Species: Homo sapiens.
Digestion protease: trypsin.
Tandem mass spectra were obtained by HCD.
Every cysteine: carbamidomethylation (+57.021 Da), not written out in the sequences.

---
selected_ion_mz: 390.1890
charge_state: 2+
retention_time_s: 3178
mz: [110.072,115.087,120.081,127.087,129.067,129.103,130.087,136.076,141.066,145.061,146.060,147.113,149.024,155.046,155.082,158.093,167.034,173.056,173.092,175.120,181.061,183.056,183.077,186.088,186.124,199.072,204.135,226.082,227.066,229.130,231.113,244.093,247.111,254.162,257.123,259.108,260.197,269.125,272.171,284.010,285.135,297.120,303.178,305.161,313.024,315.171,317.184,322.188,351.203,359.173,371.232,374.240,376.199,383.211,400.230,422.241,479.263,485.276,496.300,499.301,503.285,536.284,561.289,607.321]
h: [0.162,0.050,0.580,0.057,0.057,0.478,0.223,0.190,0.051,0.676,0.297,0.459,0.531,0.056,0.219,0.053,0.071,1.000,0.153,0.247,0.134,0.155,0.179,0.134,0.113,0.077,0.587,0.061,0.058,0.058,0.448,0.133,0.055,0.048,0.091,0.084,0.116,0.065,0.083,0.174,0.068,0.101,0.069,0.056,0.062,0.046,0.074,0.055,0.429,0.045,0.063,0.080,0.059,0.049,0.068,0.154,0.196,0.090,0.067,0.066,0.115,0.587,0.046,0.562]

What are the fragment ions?
147.11 y1 | 204.14 y2 | 351.20 y3 | 422.24 y4 | 479.26 y5 | 536.28 y6 | 607.32 y7 | 173.06 b1 | 244.09 b2 | 129.10 y1-18 | 130.09 y1-17 | 186.12 y2-18 | 226.08 b2-18 | 145.06 a1 | 129.07 internal AG | 186.09 internal AGG | 257.12 internal AGGA | 120.08 imm. F

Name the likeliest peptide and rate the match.
[Carbamyl]-EAGGAFGK
Estimated confidence: 0.99